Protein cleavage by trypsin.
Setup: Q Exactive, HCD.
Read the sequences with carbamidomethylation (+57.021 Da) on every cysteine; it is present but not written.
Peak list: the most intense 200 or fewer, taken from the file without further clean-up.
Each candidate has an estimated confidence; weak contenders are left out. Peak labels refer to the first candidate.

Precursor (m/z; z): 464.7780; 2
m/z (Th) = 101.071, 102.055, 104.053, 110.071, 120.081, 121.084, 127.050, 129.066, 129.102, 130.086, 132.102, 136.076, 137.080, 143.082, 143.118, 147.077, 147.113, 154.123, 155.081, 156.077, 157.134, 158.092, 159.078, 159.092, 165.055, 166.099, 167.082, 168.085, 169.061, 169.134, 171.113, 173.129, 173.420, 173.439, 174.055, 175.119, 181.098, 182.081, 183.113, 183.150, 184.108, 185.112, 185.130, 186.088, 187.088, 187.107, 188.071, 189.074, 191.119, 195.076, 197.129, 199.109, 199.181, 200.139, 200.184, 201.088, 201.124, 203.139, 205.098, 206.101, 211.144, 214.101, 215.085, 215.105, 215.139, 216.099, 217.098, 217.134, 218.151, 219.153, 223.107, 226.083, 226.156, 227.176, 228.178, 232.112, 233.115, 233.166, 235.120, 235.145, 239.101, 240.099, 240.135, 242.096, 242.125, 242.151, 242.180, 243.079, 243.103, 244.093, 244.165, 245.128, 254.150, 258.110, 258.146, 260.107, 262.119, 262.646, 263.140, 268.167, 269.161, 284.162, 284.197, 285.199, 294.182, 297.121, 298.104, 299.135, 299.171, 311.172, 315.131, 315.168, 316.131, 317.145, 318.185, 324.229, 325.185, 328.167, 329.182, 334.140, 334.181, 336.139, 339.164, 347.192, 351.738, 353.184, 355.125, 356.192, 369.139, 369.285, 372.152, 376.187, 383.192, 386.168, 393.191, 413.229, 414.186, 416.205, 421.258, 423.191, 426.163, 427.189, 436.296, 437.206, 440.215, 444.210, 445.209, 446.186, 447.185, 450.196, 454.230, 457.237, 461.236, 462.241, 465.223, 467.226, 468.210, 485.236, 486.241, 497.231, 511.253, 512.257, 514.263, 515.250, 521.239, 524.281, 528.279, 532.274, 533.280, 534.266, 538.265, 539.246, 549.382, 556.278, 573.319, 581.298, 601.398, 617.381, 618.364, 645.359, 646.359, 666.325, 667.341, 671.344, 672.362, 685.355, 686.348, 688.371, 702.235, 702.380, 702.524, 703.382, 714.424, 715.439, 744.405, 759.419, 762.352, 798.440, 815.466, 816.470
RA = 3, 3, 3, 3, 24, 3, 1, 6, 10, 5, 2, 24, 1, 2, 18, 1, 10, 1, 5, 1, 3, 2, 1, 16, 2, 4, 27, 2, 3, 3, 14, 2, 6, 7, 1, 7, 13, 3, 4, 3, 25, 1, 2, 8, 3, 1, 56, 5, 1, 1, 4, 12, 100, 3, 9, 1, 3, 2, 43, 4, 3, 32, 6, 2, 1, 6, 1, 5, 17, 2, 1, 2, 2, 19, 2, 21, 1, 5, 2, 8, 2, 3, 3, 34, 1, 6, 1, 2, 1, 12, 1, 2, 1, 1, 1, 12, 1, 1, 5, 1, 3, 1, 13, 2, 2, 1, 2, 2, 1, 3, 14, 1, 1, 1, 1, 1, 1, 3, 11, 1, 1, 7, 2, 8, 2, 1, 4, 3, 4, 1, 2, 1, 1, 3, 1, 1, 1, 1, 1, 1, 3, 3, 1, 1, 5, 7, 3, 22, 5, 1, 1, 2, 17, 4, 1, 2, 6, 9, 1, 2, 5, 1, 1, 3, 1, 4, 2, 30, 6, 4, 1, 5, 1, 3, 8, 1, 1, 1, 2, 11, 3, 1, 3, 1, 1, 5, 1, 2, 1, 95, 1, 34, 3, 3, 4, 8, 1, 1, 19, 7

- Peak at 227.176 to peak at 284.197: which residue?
  Delta = 57.021; match: glycine (G) (residue mass 57.021).

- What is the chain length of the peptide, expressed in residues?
  The peptide has 9 residues.

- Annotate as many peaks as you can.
  147.11: y1
218.15: y2
347.19: y3
461.24: y4
532.27: y5
645.36: y6
702.38: y7
815.47: y8
227.18: b2
284.20: b3
129.10: y1-H2O
130.09: y1-NH3
200.14: y2-H2O
201.12: y2-NH3
329.18: y3-H2O
444.21: y4-NH3
514.26: y5-H2O
515.25: y5-NH3
685.36: y7-NH3
798.44: y8-NH3
199.18: a2
242.15: internal-GLA
297.12: internal-ANE-H2O
299.17: internal-LAN
315.13: internal-ANE
356.19: internal-GLAN
386.17: internal-ANEA
102.06: immonium E
200.18: a2 isotope
219.15: y2 isotope
228.18: b2 isotope
285.20: b3 isotope
316.13: internal-ANE isotope
445.21: y4-NH3 isotope
462.24: y4 isotope
533.28: y5 isotope
646.36: y6 isotope
703.38: y7 isotope
816.47: y8 isotope

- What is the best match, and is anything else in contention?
  LLGLANEAK, probability 0.99